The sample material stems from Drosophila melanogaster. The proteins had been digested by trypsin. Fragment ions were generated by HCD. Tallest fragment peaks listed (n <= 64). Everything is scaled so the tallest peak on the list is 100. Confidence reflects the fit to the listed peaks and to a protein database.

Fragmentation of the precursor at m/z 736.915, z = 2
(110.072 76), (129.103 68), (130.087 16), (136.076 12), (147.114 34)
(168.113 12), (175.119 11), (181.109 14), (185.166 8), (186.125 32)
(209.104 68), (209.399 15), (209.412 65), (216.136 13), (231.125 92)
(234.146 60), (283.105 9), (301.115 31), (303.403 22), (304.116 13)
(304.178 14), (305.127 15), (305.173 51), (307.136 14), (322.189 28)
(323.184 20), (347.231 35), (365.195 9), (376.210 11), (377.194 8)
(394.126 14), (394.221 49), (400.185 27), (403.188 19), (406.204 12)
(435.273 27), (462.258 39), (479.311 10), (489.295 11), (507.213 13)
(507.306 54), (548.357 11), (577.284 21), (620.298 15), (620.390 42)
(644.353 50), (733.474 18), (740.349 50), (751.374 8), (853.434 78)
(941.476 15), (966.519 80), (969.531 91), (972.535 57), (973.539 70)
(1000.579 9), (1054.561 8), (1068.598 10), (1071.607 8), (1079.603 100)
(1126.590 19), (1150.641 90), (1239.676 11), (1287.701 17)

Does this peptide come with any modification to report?
No, none to report.

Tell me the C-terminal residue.
Lysine, symbol K.

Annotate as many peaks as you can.
y1 = 147.114, y2 = 234.146, y3 = 347.231, y4 = 462.258, y5 = 577.284, y6 = 740.349, y7 = 853.434, y8 = 966.519, y9 = 1079.603, y10 = 1150.641, y11 = 1287.701, y11²⁺ = 644.353, b2 = 186.125, b3 = 323.184, b4 = 394.221, b5 = 507.306, b6 = 620.390, b7 = 733.474, b10 = 1126.590, b11 = 1239.676, y1-H2O = 129.103, y1-NH3 = 130.087, y2-H2O = 216.136, b2-H2O = 168.113, b3-H2O = 305.173, b4-H2O = 376.210, b4-NH3 = 377.194, b5-H2O = 489.295, a5 = 479.311, int(HA-CO) = 181.109, int(HA) = 209.104, int(HAL) = 322.189, int(YDD) = 394.126, int(HALI) = 435.273, int(IYDD) = 507.213, imm(H) = 110.072, imm(Y) = 136.076

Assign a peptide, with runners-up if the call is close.
GKHALIIYDDLSK - 99%

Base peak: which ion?
The m/z 1079.603 peak is y9, meaning the last 9 residues (LIIYDDLSK), charge 1+.

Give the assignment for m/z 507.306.
Identity of m/z 507.306: b5 - the first 5 residues (GKHAL), charge 1+.

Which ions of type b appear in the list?
b2, b3, b4, b5, b6, b7, b10 and b11.